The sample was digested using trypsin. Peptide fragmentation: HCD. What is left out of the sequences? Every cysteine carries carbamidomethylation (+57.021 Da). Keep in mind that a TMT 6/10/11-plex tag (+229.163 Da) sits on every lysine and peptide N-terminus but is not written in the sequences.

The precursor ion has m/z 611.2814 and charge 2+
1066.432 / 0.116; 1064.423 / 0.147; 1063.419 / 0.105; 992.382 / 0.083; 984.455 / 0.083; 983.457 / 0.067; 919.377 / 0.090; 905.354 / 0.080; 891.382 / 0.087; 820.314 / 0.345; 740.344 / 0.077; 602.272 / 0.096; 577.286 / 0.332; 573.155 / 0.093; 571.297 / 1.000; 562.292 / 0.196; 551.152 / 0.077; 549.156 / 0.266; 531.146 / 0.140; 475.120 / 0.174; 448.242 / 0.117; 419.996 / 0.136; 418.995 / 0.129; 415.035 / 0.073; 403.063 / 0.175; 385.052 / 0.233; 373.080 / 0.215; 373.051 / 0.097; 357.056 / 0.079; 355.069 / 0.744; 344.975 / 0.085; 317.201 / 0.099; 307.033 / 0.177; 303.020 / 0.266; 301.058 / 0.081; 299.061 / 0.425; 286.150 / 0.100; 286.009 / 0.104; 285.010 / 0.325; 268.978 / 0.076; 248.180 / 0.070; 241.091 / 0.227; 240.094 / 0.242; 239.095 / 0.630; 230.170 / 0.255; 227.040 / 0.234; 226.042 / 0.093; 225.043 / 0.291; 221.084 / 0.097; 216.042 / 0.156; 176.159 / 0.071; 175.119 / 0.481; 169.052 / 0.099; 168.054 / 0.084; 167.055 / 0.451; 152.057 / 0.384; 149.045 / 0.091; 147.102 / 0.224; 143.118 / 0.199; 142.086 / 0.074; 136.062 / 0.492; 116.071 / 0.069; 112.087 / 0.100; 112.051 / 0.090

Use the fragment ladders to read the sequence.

The precursor m/z of 611.2814 at charge 2+ translates to a neutral mass of 1220.548 Da.

b series, N-terminal end first, starting from the mass of a proton (1.007):
b1 317.201: +316.194 = S with the terminal +229.16
b2 448.242: +131.041 = M
b3 577.286: +129.044 = E
b4 820.314: +243.028 = Y(+79.97)
b5 919.377: +99.063 = V
Subtracting water and the last b ion from MH+: 284.17 = a gap (could be Q + R, in either order)

What the steps support is SMEY(+79.97)V<gap 284.17>; they leave the rest open.

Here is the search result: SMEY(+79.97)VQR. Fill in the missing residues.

QR weighs 284.160, for the gap of 284.17.
Total: 1220.546 Da calculated, 1220.548 Da from the precursor.

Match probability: 0.99
Peak annotations: 112.09 [R-17 immonium], 175.12 [y_1], 216.04 [Y(ph) immonium], 230.17 [cleaved tag], 286.15 [y_2-17], 317.20 [b_1], 448.24 [b_2], 562.29 [parent-98(2+)], 577.29 [b_3], 602.27 [parent-18(2+)], 820.31 [b_4], 891.38 [a_5], 905.35 [y_6], 919.38 [b_5]